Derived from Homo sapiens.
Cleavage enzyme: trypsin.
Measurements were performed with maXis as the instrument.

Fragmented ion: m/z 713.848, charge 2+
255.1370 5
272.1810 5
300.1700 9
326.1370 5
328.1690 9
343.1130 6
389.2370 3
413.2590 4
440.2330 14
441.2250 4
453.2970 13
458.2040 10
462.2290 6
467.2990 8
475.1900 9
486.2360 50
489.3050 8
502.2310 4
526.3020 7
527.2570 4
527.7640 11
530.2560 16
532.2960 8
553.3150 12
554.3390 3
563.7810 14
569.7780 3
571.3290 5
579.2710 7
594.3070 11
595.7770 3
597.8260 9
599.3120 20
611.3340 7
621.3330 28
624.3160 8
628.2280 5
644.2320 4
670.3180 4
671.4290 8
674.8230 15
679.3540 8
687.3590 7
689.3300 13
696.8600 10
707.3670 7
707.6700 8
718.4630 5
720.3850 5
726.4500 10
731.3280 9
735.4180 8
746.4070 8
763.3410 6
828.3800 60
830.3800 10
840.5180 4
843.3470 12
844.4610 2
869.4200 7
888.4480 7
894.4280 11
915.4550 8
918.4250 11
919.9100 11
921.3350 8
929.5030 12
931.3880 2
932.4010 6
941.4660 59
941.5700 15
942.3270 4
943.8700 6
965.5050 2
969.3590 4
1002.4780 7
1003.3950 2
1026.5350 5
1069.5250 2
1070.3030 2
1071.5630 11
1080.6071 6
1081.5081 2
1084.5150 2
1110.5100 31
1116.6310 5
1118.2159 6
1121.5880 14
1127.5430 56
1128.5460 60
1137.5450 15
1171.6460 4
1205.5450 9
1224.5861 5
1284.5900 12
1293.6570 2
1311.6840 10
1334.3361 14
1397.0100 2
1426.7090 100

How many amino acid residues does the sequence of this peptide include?
It contains 12 residues.

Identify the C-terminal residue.
R, arginine.

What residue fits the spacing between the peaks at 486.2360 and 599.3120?
Gap 113.0760: leucine or isoleucine (L/I), residue mass 113.0841.

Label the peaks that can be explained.
y8-H2O++ at 462.2290, b4 at 486.2360, y5 at 553.3150, a5 at 571.3290, b5 at 599.3120, y7 at 828.3800, b8 at 931.3880, y8 at 941.4660, y9-NH3 at 1110.5100, y9 at 1127.5430, y9 isotope at 1128.5460, y11-H2O at 1293.6570, y11 at 1311.6840

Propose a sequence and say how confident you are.
N(deam)AIWIDC(cam)GIHAR, 95%

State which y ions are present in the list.
y5, y7, y8, y9 and y11.